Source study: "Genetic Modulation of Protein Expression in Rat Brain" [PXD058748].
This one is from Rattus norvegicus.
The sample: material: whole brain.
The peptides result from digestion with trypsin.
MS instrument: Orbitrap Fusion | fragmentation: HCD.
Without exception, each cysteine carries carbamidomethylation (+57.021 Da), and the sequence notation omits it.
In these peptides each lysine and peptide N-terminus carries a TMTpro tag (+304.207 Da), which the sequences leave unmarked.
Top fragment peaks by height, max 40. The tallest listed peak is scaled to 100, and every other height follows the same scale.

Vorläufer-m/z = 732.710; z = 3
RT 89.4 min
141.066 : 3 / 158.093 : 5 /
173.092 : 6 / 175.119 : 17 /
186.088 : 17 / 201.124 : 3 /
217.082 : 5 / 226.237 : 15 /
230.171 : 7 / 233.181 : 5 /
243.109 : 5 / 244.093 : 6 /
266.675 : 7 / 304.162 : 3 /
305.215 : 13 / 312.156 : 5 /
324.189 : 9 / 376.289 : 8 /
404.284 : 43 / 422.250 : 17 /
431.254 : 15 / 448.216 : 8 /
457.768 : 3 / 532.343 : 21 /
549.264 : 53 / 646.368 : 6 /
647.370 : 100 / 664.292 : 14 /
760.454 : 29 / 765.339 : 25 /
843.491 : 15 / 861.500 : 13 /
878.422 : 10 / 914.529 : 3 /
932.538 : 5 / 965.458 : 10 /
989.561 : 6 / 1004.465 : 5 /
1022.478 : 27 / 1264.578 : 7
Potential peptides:
1. VQDLTAGGQGSLTDTGSER | 99%
Elemental formula: C83[13C]7H151N25[15N]2O36; Calculated mass: 2195.0991 Da; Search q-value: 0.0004; Species: Rattus norvegicus; Observed mass: 2195.108 Da
Ions assigned:
158.093  y1-NH3+
173.092  int TA
175.119  y1+
186.088  int GQ
201.124  int SL
217.082  int TD
243.109  int GGQ
244.093  int QD
304.162  y2+
305.215  tag ion
376.289  a1+
404.284  b1+
448.216  y4+
532.343  b2+
549.264  y5+
647.370  b3+
664.292  y6+
760.454  b4+
765.339  y7+
843.491  b5-H2O+
861.500  b5+
878.422  y8+
914.529  b6-H2O+
932.538  b6+
965.458  y9+
989.561  b7+
1004.465  y10-H2O+
1022.478  y10+
1264.578  y13+